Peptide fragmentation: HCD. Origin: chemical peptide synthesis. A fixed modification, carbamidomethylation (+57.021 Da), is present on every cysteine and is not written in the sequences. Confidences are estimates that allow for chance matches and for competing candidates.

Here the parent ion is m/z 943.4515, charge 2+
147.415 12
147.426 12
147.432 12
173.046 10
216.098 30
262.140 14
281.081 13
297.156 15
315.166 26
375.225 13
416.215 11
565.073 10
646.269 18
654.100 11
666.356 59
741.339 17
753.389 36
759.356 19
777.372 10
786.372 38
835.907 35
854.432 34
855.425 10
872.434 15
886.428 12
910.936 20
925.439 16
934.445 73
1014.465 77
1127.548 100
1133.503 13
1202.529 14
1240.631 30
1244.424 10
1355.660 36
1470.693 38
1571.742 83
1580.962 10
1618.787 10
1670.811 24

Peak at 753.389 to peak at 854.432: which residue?
The residue matching the gap of 101.043 is threonine (T), residue mass 101.048.

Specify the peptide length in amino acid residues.
Residue count: 17.

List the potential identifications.
NTVTDDILCTSPGHLDK, confident

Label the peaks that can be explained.
262.140 is y2+, 375.225 is y3+, 666.356 is y6+, 753.389 is y7+, 854.432 is y8+, 1014.465 is y9+, 1127.548 is y10+, 1240.631 is y11+, 1355.660 is y12+, 1470.693 is y13+, 1571.742 is y14+, 786.372 is y14++, 1670.811 is y15+, 835.907 is y15++, 886.428 is y16++, 216.098 is b2+, 315.166 is b3+, 416.215 is b4+, 646.269 is b6+, 759.356 is b7+, 872.434 is b8+, 1133.503 is b10+, 777.372 is y14-H2O++, 297.156 is b3-H2O+, 741.339 is b7-H2O+, 1202.529 is b11-H2O+, 934.445 is precursor-H2O++

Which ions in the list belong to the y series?
y2, y3, y6, y7, y8, y9, y10, y11, y12, y13, y14, y15 and y16.

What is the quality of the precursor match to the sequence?
A theoretical m/z of 943.4516 puts the error at -0.2 ppm.

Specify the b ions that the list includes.
b2, b3, b4, b6, b7, b8 and b10.